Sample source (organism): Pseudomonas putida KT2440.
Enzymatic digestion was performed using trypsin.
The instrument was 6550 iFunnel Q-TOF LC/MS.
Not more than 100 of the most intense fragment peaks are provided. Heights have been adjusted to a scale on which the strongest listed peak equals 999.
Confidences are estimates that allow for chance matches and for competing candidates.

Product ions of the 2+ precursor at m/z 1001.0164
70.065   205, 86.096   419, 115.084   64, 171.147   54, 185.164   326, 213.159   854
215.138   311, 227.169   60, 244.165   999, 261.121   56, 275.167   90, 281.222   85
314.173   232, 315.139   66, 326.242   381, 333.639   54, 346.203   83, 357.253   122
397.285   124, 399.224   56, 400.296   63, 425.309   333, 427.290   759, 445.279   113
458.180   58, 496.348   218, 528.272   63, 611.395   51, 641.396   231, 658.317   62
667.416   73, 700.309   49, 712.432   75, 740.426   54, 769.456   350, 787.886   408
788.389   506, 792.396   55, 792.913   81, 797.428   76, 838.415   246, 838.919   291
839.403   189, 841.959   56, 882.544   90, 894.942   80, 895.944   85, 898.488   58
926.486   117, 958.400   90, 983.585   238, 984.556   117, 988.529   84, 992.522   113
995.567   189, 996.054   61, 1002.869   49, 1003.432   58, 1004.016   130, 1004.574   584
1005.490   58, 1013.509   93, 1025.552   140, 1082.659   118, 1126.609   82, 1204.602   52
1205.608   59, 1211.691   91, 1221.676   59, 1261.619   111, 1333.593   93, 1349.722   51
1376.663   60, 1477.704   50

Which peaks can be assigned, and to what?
{"y2 +PK": 244.165, "y3 +I": 357.253, "y8": 988.529, "y10 +SE": 1204.602, "y11 +G": 1261.619, "y12 +D": 1376.663, "y13 +T": 1477.704, "y14^2+ +P": 787.886, "y15^2+ +T": 838.415, "y16^2+ +I": 894.942, "b2 +LV": 213.159, "b3 +I": 326.242, "b4 +T": 427.290, "b7 +PTD": 740.426, "b8 +G": 797.428, "b10 +SE": 1013.509, "a2": 185.164, "p-17^2+": 992.522, "internal IT": 215.138, "internal PY": 261.121, "immonium P": 70.065, "immonium L/I": 86.096, "y14^2+ iso1": 788.389, "y15^2+ iso1": 838.919, "y10 iso1": 1205.608}

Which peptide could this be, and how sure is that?
LVITPTDGSEPYEELIPK [firm, 99%]

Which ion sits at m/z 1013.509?
At m/z 1013.509: b10, corresponding to the first 10 residues (LVITPTDGSE), charge 1+.